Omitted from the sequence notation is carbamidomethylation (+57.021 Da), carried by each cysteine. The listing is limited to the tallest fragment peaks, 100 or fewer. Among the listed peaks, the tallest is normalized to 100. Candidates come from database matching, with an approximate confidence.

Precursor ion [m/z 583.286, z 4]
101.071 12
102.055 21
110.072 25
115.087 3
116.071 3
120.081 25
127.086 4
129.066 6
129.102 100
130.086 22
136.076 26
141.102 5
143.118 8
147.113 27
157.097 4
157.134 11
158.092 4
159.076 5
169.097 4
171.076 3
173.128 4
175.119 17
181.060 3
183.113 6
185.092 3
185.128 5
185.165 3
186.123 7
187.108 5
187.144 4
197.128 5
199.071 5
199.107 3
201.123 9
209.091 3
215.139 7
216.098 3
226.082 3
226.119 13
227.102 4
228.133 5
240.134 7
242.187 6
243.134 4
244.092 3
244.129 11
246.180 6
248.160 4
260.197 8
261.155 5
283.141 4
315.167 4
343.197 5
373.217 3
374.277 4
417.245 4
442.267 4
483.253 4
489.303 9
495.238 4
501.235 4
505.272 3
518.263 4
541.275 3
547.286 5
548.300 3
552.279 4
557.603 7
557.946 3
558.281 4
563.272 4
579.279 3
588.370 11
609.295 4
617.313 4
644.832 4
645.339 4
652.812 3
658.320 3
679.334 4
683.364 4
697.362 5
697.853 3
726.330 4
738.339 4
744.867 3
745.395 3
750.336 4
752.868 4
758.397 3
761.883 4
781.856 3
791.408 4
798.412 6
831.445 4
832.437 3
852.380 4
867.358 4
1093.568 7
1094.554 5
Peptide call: KN(deam)NHQEDKIEFDNEVDKVK
Certainty: fair
Runners-up: KNN(deam)HQEDKIEFDNEVDKVK [speculative]
From protein: Receptor-type tyrosine-protein phosphatase C (PTPRC, P08575)
Location: 1238-1256
Neutral mass: 2329.115 Da
Marked peaks (first sequence): y_1-18 (129.102) | y_1 (147.113) | F immonium (120.081) | H immonium (110.072) | y_1-17 (130.086) | E immonium (102.055) | b_2-18 (226.119) | Q immonium (101.071) | b_2 (244.129) | y_5 (588.370) | y_4 (489.303) | y_9 (1093.568) | y_2 (246.180) | int(VDK) (343.197) | y_9(2+) (547.286) | b_4 (495.238) | y_3 (374.277) | int(VDKV) (442.267) | b_12(2+) (750.336) | y_7 (831.445) | b_2-17 (227.102) | b_7 (867.358) | b_3-17(2+) (171.076) | y_16(3+) (658.320)

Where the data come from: Sampled organism(s): Homo sapiens. The sample: material: peripheral blood mononuclear cells; treatment: inflammatory stimulation plus dexamethasone; extract: cytoplasmic proteins. Digestion enzyme: trypsin. Fragmented by HCD.